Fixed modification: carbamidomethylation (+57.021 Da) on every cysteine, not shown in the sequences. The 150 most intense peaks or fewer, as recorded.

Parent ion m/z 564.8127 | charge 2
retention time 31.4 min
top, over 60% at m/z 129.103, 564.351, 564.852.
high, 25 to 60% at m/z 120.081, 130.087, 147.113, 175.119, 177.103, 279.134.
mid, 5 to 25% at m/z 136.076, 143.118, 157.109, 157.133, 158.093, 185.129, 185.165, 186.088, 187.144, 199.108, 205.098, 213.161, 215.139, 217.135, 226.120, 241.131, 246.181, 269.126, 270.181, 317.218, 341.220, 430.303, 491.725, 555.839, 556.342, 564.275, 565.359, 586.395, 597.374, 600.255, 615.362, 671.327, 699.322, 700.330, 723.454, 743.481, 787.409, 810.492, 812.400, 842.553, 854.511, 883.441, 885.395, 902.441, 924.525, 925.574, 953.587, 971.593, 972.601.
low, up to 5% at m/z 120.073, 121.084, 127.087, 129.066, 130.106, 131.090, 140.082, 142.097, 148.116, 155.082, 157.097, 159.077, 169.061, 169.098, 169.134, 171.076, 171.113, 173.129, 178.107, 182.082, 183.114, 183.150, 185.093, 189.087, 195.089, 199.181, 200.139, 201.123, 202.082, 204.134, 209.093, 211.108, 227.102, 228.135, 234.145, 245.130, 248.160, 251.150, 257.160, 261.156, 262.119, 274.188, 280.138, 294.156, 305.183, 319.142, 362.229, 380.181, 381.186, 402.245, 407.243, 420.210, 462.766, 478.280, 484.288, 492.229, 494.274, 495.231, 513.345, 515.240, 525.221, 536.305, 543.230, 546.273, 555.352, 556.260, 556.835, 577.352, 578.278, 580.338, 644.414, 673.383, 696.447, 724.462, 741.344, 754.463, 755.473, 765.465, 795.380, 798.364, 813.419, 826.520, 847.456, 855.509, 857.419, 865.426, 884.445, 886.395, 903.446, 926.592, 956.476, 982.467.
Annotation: 147.113 y1, 246.181 y2, 317.218 y3, 430.303 y4, 586.395 y6, 723.454 y7, 362.229 y7^2, 810.492 y8, 924.525 y9, 462.766 y9^2, 536.305 y10^2, 205.098 b2, 319.142 b3, 543.230 b5, 600.255 b6, 699.322 b7, 812.400 b8, 883.441 b9, 129.103 y1-H2O, 130.087 y1-NH3, 525.221 b5-H2O, 795.380 b8-NH3, 865.426 b9-H2O, 177.103 a2, 515.240 a5, 671.327 a7, 270.181 internal-GVI, 294.156 internal-HGV, 341.220 internal-GVIA, 381.186 internal-SHGV, 407.243 internal-HGVI, 120.081 imm. F, 121.084 imm. F iso1, 130.106 y1-H2O iso1, 131.090 y1-NH3 iso1, 148.116 y1 iso1, 178.107 a2 iso1, 700.330 b7 iso1, 724.462 y7 iso1, 884.445 b9 iso1
Putative peptide: GFNSHGVIAVK
Probability correct: 99%
Chemical formula: C51H81N15O14
Calculated monoisotopic mass: 1127.6087 Da
Mass error: +1.9 ppm
Precursor neutral mass: 1127.611 Da
Probable second peptide in the scan: REVVIVSAVR [z=2] - 175.119 y1, 274.188 y2, 484.288 b4, 597.374 b5, 644.414 y6, 743.481 y7, 842.553 y8, 854.511 b8, 971.593 y9

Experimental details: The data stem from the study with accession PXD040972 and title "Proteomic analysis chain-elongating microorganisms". Sample conditions: organism: Clostridium kluyveri-dominated enrichment culture; material: cell pellet; medium: mineral medium. The proteins were cleaved with trypsin. Instrument = Q Exactive; fragmentation = HCD.